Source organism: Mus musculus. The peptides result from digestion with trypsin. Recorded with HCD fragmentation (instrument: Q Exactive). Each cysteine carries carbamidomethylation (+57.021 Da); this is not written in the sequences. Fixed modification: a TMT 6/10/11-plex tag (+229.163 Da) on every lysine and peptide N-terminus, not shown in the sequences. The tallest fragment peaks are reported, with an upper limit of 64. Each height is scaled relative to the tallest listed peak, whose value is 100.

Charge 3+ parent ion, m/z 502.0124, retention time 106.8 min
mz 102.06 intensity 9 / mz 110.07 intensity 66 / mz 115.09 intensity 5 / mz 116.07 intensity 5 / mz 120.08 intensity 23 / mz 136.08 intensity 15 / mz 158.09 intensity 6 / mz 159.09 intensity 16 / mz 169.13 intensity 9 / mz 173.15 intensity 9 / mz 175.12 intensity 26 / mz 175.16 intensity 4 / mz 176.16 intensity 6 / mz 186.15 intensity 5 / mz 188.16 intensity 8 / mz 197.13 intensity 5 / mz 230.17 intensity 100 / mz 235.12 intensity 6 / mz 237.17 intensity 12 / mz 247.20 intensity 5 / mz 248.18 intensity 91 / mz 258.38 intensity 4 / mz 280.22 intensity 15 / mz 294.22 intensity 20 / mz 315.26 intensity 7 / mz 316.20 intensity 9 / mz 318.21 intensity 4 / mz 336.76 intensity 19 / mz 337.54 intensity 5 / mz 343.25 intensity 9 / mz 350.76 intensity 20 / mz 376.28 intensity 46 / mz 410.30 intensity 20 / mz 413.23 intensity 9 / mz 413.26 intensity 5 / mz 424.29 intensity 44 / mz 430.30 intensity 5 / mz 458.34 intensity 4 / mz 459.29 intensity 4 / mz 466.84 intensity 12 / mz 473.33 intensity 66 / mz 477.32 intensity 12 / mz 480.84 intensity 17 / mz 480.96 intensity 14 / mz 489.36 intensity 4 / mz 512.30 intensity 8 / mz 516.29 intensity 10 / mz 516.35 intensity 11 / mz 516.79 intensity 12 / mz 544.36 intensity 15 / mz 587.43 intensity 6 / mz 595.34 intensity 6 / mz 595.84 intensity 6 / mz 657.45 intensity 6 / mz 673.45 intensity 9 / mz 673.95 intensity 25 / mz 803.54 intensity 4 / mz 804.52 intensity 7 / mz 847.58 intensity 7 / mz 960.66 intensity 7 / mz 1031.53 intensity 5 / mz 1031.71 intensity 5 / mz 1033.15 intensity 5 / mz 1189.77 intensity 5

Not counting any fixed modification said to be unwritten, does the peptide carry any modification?
None to report.

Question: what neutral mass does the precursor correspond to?
Multiplying (m/z − 1.00728) by 3 gives a neutral mass of 1503.015 Da.

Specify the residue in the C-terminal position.
The residue is lysine (K).

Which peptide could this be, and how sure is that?
KIFLAPK [fairly high]

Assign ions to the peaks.
| m/z | ion |
|---|---|
| 376.28 | y1 |
| 473.33 | y2 |
| 237.17 | y2^2 |
| 544.36 | y3 |
| 657.45 | y4 |
| 804.52 | y5 |
| 587.43 | b1 |
| 294.22 | b1^2 |
| 350.76 | b2^2 |
| 847.58 | b3 |
| 424.29 | b3^2 |
| 960.66 | b4 |
| 480.84 | b4^2 |
| 516.35 | b5^2 |
| 120.08 | F immonium |
| 230.17 | intact tag |